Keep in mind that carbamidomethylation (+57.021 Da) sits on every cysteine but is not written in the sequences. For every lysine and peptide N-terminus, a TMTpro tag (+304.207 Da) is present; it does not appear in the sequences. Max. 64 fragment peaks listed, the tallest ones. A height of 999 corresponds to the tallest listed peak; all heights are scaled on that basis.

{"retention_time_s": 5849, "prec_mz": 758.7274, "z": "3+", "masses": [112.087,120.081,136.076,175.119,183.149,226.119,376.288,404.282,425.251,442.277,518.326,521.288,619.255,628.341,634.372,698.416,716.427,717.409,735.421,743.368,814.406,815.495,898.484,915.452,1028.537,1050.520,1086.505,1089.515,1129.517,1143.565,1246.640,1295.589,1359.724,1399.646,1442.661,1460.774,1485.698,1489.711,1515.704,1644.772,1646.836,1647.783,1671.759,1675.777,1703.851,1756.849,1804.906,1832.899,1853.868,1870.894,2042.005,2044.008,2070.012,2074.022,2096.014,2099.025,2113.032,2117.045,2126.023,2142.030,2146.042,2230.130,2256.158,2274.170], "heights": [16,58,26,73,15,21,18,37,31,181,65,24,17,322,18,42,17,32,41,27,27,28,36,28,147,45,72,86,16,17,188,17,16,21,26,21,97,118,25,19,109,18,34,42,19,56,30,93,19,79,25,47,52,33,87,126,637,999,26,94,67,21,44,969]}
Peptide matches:
* VNPTVFFDITADGEPLGR and a sodium ion in place of a proton (+21.982 Da), position not fixed by the fragments 90%
Measured neutral mass: 2273.160 Da
Fragment matches:
112.087 → imm(R-NH3)
120.081 → imm(F)
175.119 → y1+
376.288 → a1+
404.282 → b1+
425.251 → y4-NH3+
442.277 → y4+
518.326 → b2+
628.341 → y6+
698.416 → b4-H2O+
716.427 → b4+
743.368 → y7+
814.406 → y8+
815.495 → b5+
915.452 → y9+
1028.537 → y10+
1246.640 → b8+
1295.589 → y12-NH3+
1359.724 → b9+
1442.661 → y13-NH3+
1460.774 → b10+
1646.836 → b12+
1703.851 → b13+
1756.849 → y16+
1804.906 → a14+
1832.899 → b14+
1853.868 → y17-NH3+
1870.894 → y17+
2274.170 → prec+

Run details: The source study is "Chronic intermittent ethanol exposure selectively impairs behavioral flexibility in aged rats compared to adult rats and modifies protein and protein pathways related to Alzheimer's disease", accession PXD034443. The biological material was derived from Rattus norvegicus. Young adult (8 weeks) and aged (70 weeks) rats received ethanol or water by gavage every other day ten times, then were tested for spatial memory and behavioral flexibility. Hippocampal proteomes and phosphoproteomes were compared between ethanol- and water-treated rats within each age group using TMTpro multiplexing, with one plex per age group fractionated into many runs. Recorded for this sample: material: hippocampus; time: aged (70 weeks old at start); tmt mix: ethanol gavage and water gavage rats; fraction: 6. The enzyme used for digestion was trypsin. The measurements were made on Q Exactive HF.